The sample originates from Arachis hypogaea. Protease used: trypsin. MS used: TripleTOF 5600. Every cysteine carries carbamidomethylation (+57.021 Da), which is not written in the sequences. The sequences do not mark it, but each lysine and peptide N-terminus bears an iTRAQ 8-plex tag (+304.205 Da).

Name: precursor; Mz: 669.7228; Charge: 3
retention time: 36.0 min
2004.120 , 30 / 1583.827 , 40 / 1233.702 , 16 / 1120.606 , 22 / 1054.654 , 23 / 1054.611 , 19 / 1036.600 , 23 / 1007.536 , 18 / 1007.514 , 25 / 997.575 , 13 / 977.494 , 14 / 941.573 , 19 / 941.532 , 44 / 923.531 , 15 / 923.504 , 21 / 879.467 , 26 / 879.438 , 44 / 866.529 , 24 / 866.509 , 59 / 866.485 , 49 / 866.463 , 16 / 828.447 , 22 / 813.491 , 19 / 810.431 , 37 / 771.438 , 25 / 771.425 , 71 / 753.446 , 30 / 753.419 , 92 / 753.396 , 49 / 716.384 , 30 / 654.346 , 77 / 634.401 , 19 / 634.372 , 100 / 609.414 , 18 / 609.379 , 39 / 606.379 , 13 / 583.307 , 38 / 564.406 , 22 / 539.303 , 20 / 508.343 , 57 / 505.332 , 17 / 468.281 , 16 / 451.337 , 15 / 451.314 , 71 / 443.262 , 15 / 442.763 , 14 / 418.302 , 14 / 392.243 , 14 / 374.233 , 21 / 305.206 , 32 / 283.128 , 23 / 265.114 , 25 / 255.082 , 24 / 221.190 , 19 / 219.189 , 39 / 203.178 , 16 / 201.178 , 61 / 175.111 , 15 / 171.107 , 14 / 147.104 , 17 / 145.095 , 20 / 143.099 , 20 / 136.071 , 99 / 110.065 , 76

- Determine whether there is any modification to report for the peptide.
  Negative.

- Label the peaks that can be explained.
  451.31: y1
508.34: y2
609.38: y3
813.49: y5
468.28: b1
583.31: b2
654.35: b3
753.42: b4
866.49: b5
1036.60: b7
1233.70: b10-H2O

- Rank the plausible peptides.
  YDAVILGASGFTGK, confident

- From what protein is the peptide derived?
  Saccharopine dehydrogenase NADP binding domain-containing protein (Ahy_A04g017594, A0A445DBJ9), residues 9 to 22.

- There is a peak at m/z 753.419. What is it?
  m/z 753.419 is assigned as b4, that is, the first 4 residues (YDAV), charge 1+.